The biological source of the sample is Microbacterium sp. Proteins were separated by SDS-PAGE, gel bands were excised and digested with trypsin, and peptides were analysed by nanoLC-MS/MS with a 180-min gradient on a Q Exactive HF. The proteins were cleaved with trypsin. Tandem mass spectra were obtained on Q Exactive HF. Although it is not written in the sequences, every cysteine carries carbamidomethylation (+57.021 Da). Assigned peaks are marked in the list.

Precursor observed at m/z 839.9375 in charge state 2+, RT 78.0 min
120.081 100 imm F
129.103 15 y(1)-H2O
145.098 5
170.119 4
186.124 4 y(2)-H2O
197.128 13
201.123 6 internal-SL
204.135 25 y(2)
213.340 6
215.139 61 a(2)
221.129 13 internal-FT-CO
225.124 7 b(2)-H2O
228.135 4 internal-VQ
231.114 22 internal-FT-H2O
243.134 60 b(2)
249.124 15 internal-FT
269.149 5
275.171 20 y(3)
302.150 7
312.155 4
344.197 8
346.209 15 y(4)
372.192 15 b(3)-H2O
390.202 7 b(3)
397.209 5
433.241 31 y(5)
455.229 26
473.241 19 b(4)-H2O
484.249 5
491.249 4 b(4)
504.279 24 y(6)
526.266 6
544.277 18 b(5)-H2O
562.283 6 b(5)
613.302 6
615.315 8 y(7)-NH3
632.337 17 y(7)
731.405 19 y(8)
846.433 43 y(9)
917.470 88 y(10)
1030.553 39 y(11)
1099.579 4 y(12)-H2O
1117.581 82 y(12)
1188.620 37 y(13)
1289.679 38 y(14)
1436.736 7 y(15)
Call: ELFTASLADVQASAAGK
Certainty: near certain
Lower-ranked matches: none found
Formula: C73H119N19O26
Cleavages seen: 14 of 16
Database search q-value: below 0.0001
Order not fixed by the main ion series: E1-L2, G16-K17